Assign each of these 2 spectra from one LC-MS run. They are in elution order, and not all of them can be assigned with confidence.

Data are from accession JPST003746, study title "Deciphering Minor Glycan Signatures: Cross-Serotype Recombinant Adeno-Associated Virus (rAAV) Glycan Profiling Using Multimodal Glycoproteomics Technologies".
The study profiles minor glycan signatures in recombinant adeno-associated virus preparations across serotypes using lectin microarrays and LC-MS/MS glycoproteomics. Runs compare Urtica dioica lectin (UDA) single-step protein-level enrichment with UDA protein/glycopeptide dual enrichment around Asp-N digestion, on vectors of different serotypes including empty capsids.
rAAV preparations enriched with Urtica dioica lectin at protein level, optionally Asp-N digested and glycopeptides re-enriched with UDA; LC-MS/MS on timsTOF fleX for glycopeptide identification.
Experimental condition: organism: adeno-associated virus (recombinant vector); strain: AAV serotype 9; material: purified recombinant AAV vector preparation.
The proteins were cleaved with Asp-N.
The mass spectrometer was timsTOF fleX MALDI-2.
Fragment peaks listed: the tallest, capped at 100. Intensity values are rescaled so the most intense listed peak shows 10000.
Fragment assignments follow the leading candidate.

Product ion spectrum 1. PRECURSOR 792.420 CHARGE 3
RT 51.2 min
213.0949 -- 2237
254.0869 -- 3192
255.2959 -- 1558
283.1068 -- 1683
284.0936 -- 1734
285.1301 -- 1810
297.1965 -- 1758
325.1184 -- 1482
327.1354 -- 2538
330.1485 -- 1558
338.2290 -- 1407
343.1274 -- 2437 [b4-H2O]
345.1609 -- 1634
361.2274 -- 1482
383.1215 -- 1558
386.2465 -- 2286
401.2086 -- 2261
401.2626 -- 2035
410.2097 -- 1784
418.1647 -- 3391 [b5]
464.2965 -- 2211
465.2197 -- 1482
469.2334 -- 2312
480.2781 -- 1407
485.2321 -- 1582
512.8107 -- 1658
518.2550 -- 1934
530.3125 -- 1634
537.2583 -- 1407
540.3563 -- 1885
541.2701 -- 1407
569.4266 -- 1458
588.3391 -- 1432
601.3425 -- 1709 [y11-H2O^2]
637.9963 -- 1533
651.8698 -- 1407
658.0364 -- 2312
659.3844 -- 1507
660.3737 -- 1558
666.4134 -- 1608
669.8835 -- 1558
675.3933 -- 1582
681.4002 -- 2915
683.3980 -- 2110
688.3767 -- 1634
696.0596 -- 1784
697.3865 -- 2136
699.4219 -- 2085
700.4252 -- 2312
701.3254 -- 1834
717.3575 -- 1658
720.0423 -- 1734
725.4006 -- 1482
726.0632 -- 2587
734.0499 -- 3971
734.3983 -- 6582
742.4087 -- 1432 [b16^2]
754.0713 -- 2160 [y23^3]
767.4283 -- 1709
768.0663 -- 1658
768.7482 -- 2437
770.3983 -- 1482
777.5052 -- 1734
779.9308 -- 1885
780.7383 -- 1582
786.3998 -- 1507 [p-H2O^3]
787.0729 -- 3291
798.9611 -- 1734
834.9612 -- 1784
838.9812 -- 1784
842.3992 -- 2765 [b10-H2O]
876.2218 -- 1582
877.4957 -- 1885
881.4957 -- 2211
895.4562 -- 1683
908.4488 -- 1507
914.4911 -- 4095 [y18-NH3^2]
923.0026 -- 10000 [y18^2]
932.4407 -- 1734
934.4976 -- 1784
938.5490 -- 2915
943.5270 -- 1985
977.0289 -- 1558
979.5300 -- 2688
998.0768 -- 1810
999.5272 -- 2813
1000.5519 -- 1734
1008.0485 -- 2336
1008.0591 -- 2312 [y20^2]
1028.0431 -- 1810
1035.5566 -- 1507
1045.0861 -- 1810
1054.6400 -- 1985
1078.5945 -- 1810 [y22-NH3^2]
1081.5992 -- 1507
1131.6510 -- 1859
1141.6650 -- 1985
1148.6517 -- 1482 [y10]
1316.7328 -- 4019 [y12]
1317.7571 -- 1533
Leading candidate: DSSAGIGKSGAQPAKKRLNFGQTG
Conf.: 0.60
Not ruled out: anything else, probability 0.40

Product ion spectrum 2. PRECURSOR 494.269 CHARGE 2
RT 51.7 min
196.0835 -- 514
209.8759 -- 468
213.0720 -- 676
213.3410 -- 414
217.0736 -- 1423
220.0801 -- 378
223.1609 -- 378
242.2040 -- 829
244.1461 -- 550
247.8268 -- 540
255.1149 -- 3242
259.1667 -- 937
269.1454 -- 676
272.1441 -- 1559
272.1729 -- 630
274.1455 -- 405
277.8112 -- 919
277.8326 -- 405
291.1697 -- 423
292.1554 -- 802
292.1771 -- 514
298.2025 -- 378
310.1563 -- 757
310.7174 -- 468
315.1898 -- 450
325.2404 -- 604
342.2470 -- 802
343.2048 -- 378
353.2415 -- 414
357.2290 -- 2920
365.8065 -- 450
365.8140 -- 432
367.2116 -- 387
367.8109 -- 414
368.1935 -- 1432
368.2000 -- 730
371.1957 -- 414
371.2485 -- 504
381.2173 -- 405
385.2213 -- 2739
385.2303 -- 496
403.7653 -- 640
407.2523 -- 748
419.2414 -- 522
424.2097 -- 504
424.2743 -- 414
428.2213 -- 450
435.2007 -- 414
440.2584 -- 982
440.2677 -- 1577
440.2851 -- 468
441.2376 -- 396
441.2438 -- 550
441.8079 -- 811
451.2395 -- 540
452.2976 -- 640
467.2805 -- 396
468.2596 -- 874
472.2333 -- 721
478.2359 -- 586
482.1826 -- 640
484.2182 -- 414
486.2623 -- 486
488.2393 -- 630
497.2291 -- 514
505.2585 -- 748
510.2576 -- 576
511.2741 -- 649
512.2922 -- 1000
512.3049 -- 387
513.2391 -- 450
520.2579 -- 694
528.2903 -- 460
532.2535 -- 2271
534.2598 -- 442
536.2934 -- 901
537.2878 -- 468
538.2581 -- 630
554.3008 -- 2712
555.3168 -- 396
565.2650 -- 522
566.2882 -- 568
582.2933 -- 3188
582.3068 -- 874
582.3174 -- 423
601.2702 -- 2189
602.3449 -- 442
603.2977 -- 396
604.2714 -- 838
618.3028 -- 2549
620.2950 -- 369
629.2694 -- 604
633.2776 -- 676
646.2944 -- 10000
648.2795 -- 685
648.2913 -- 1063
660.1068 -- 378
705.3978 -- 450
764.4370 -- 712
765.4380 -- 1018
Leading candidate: unknown